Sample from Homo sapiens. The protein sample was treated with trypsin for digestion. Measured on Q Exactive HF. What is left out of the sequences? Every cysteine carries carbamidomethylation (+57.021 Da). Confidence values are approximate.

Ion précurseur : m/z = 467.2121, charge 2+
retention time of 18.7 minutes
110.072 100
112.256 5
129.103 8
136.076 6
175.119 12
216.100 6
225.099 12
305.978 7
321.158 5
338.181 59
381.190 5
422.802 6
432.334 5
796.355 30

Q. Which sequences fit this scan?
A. HSQQDYR, 0.99

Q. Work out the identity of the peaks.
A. 175.119 [y1], 338.181 [y2], 796.355 [y6], 225.099 [b2], 321.158 [y2-NH3], 216.100 [internal SQ], 110.072 [imm. H], 136.076 [imm. Y]

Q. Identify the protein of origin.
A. Inositol 1,4,5-trisphosphate-gated calcium channel ITPR1 (ITPR1, Q14643), residues 562 to 568 (other genes whose proteins hold it: 1).

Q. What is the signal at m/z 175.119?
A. Peak m/z 175.119 -> y1: the last residue (R), charge 1+.

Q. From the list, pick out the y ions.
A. y1, y2 and y6.

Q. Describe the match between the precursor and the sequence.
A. theoretical_mz=467.2123; error=-0.4 ppm.